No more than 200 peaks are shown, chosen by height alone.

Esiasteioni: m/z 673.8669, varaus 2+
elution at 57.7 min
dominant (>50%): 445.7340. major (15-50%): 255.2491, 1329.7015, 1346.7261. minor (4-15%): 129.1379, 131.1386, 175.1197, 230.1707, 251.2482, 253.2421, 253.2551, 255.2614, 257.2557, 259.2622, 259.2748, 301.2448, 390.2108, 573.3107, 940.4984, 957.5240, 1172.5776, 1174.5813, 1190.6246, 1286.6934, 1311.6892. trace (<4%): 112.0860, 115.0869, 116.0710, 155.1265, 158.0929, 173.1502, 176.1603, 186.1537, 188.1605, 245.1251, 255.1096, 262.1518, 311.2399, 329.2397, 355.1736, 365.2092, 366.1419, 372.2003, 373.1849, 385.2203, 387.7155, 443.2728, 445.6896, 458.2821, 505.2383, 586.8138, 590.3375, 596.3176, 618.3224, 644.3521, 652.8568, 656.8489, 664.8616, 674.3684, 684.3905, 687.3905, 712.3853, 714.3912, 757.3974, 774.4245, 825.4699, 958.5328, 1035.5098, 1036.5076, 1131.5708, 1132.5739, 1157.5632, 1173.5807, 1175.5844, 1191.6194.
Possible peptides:
1. (+229.16)-VEDRLDQSR (0.99)
Monoisotopic mass: 1345.7153 Da
Share of listed intensity explained: 33%
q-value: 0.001
Order taken from the database: none
Labelled peaks: [(112.09, "immonium R-NH3"), (129.14, "tag reporter"), (131.14, "tag reporter"), (158.09, "y(1)-NH3"), (175.12, "y(1)"), (230.17, "intact tag"), (245.13, "y(2)-NH3"), (262.15, "y(2)"), (301.24, "a(1)"), (329.24, "b(1)"), (365.21, "b(4)²⁺"), (372.20, "y(3)-H2O"), (373.18, "y(3)-NH3"), (385.22, "DRL internal"), (387.72, "y(6)²⁺"), (390.21, "y(3)"), (458.28, "b(2)"), (505.24, "y(4)"), (573.31, "b(3)"), (586.81, "b(8)²⁺"), (618.32, "y(5)"), (664.86, "parent-H2O²⁺"), (712.39, "b(4)-NH3"), (757.40, "y(6)-NH3"), (774.42, "y(6)"), (825.47, "b(5)-NH3"), (940.50, "b(6)-NH3"), (957.52, "b(6)"), (958.53, "b(6)+i"), (1346.73, "parent")]

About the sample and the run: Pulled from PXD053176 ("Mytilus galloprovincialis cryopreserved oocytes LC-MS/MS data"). Material from Mytilus galloprovincialis was analysed. Sample conditions: material: oocytes; multiplexed conditions: seawater control, DMSO 1.5 M, ethylene glycol 1.5 M, each cryoprotectant with flash freezing or monitored slow freezing; fraction: 1. Proteolytic enzyme: trypsin. Instrument = LTQ Orbitrap Elite.